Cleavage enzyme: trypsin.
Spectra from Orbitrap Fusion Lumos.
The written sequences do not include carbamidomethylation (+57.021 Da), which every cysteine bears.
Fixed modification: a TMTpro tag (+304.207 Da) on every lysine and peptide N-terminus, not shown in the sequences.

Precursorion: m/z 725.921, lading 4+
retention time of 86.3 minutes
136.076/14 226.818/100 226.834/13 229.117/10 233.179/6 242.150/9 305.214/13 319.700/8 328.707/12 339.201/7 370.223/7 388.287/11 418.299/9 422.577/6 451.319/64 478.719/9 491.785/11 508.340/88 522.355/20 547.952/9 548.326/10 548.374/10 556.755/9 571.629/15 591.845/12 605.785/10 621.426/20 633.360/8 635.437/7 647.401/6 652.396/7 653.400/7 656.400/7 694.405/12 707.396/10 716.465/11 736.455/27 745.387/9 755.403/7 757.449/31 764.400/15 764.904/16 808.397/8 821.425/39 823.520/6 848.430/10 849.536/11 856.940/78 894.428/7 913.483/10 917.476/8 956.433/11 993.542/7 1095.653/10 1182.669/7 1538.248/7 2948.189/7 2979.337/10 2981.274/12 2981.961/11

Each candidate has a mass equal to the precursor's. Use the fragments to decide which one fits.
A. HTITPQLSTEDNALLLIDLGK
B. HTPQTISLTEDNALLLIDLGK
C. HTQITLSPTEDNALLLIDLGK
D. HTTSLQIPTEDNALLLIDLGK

A, HTITPQLSTEDNALLLIDLGK.

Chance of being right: 0.99
Identified fragments:
- ID internal, 229.117
- QL internal, 242.150
- whole tag, 305.214
- b3-H2O++, 319.700
- b3++, 328.707
- PQL internal, 339.201
- b4-H2O++, 370.223
- y1, 451.319
- b6++, 491.785
- y2, 508.340
- b7++, 548.326
- b8++, 591.845
- y3, 621.426
- b9-H2O++, 633.360
- b3, 656.400
- y4, 736.455
- b11-H2O++, 755.403
- b4, 757.449
- b11++, 764.400
- b11++ M+1, 764.904
- b12++, 821.425
- b13-NH3++, 848.430
- y5, 849.536
- b13++, 856.940
- b14++, 913.483
- b7, 1095.653
- b8, 1182.669